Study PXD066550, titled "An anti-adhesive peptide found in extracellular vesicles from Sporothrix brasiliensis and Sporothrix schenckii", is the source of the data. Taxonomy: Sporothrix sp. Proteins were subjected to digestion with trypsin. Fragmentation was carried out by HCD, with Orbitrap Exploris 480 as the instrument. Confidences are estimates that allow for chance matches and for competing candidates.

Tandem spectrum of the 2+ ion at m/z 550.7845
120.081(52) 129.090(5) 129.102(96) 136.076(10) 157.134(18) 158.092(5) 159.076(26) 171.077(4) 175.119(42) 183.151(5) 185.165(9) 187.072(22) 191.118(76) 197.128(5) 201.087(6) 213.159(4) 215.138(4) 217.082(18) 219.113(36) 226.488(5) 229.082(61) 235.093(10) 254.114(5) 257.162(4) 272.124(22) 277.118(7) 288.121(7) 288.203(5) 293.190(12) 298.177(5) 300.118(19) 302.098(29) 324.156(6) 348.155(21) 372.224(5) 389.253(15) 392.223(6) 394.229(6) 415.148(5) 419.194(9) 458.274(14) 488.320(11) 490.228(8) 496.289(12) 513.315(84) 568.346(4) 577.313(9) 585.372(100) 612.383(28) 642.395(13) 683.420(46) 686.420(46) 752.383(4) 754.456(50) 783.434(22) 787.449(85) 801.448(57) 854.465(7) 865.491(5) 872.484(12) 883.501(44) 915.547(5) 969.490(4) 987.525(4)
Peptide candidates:
1. [+42.0106]-ADADTPVTLR (prob. 0.99)
Elemental formula: C46H77N13O18; Theoretical neutral mass: 1099.5510 Da; Matched intensity: 36%; Bonds covered: 8 of 9; Observed mass: 1099.554 Da
Peak assignments:
120.081(52)(none) 129.090(5)(none) 129.102(96)(none) 136.076(10)(none) 157.134(18)(none) 158.092(5)(y1-NH3) 159.076(26)(none) 171.077(4)(none) 175.119(42)(y1) 183.151(5)(none) 185.165(9)(none) 187.072(22)(none) 191.118(76)(none) 197.128(5)(none) 201.087(6)(a2) 213.159(4)(none) 215.138(4)(none) 217.082(18)(none) 219.113(36)(none) 226.488(5)(none) 229.082(61)(b2) 235.093(10)(none) 254.114(5)(none) 257.162(4)(none) 272.124(22)(a3) 277.118(7)(none) 288.121(7)(internal ADT) 288.203(5)(y2) 293.190(12)(y5++) 298.177(5)(internal TPV) 300.118(19)(b3) 302.098(29)(internal DAD) 324.156(6)(none) 348.155(21)(none) 372.224(5)(y3-NH3) 389.253(15)(y3) 392.223(6)(y7-H2O++) 394.229(6)(none) 415.148(5)(b4) 419.194(9)(none) 458.274(14)(none) 488.320(11)(y4) 490.228(8)(none) 496.289(12)(none) 513.315(84)(none) 568.346(4)(y5-NH3) 577.313(9)(none) 585.372(100)(y5) 612.383(28)(none) 642.395(13)(none) 683.420(46)(none) 686.420(46)(y6) 752.383(4)(none) 754.456(50)(none) 783.434(22)(y7-H2O) 787.449(85)(none) 801.448(57)(y7) 854.465(7)(none) 865.491(5)(none) 872.484(12)(y8) 883.501(44)(none) 915.547(5)(none) 969.490(4)(none) 987.525(4)(none)